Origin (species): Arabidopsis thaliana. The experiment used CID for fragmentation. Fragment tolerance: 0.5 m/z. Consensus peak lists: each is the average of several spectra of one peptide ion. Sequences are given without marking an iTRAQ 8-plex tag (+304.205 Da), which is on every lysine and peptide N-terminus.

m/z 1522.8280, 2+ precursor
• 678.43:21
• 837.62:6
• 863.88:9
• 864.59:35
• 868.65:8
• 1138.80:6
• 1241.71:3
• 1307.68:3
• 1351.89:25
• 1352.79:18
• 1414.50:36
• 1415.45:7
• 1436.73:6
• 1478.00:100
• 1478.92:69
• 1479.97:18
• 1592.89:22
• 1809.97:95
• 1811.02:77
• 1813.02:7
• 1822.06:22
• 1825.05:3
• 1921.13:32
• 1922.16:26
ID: GMNAWLFVQTDEIPSAIKPYR 90%
Calculated monoisotopic mass: 3043.6415 Da; Share of listed intensity explained: 84%; Backbone bonds with an ion: 9 of 20; Stretches of unproven order: G1-A4, L6-F7, E12-I13, S15-R21
Peak labels: b4 = 678.43; b5 = 864.59; y7 = 1138.80; b9 = 1351.89; b9+i = 1352.79; y10 = 1478.00; y10+i = 1478.92; y11 = 1592.89; b13 = 1809.97; b13+i = 1811.02; y13 = 1822.06; y14 = 1921.13; y14+i = 1922.16